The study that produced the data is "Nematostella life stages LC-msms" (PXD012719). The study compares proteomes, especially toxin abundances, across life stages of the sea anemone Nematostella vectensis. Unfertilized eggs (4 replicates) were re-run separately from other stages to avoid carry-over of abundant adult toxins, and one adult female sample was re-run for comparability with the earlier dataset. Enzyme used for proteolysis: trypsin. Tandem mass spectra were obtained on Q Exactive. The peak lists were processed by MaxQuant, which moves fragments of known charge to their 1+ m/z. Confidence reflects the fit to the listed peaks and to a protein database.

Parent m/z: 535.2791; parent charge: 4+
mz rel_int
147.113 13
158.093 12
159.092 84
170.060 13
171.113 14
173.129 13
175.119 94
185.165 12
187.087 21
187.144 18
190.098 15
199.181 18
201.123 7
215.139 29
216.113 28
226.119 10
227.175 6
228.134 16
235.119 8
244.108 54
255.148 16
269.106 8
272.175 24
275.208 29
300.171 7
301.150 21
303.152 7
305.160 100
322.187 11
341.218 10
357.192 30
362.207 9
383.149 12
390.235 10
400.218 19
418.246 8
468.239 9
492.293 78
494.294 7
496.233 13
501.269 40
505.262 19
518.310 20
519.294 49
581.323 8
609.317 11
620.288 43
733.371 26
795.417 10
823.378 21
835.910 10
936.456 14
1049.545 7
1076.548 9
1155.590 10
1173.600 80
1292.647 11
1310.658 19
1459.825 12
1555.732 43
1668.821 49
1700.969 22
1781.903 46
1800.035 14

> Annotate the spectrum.
y1 = 147.113 | y2 = 275.208 | y3 = 390.235 | y4 = 505.262 | y5 = 620.288 | y6 = 733.371 | y9 = 1076.548 | y10 = 1173.600 | y11 = 1310.658 | y13 = 1555.732 | y14 = 1668.821 | y15 = 1781.903 | b2 = 171.113 | b3 = 357.192 | b11 = 1292.647 | y10-H2O = 1155.590 | internal LIN = 341.218 | internal NMH = 383.149 | internal INMH = 496.233 | imm(W) = 159.092

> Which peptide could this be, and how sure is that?
LGWLINMHPTEILDDDKK
Match probability: 99%
Competing matches: none

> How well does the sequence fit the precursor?
A theoretical m/z of 535.2792 puts the error at -0.2 ppm.

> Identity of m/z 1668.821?
The peak at m/z 1668.821 is assigned to y14, which represents the last 14 residues (INMHPTEILDDDKK), charge 1+.